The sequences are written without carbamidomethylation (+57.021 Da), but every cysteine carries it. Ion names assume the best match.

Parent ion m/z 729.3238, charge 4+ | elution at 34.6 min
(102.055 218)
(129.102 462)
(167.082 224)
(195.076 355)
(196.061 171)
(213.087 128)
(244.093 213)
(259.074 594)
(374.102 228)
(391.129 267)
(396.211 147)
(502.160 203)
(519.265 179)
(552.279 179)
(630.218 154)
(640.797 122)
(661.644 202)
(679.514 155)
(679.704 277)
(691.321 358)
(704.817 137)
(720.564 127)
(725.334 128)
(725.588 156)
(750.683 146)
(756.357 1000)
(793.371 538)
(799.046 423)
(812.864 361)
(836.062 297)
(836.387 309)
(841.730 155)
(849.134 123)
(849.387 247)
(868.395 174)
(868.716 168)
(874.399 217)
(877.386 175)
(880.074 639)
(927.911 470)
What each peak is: 102.055 [a_1]; 129.102 [y_1-H2O]; 213.087 [b_2-CH4SO]; 244.093 [int(DQ)]; 259.074 [b_2-H2O]; 374.102 [b_3-H2O]; 391.129 [int(M(+15.99)DQ)]; 396.211 [y_8-NH3++]; 502.160 [b_4-H2O]; 552.279 [y_6]; 630.218 [b_5-H2O]; 640.797 [y_12++]; 661.644 [y_18+++]; 691.321 [y_13++]; 756.357 [y_21+++]; 799.046 [y_22+++]; 812.864 [y_15++]; 841.730 [y_23+++]; 877.386 [y_16++]; 880.074 [y_24+++]; 927.911 [y_17++]
Putative peptide: EM(+15.99)DQQGNLKTENETQDNDQKGYGGAK - highly likely
PTMs: oxidation on M2
Share of listed intensity explained: 62%
Bond coverage: 11 of 25

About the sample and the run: Sample conditions: material: tempeh; extract: SDS lysate, S-Trap tryptic peptides. For digestion, trypsin was used. Instrument = Orbitrap Exploris 480; fragmentation = HCD.